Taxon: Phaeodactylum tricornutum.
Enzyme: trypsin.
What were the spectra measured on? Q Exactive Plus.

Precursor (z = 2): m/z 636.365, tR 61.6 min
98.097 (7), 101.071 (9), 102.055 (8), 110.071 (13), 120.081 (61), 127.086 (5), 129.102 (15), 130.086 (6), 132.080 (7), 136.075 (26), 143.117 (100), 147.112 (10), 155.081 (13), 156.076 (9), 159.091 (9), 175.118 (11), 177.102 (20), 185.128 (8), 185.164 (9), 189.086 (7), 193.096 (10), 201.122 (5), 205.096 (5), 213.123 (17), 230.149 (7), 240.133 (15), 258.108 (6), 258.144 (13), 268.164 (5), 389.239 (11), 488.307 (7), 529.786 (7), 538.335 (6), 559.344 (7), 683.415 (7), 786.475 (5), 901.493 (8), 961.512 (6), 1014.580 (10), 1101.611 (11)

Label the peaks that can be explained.
y1 at 147.112 | y3 at 389.239 | y4 at 488.307 | y5 at 559.344 | y7 at 786.475 | y8 at 901.493 | y9 at 1014.580 | y10 at 1101.611 | b2 at 258.144 | y1-H2O at 129.102 | y1-NH3 at 130.086 | b2-H2O at 240.133 | a1 at 143.117 | a2 at 230.149 | LA internal at 185.128 | SL internal at 201.122 | E immonium at 102.055

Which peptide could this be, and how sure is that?
(cam)-LSLDNLAVLEK
Certainty: 85%
Also possible: none of these (confidence 15%)

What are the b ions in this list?
b2.

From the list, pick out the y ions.
y1, y3, y4, y5, y7, y8, y9 and y10.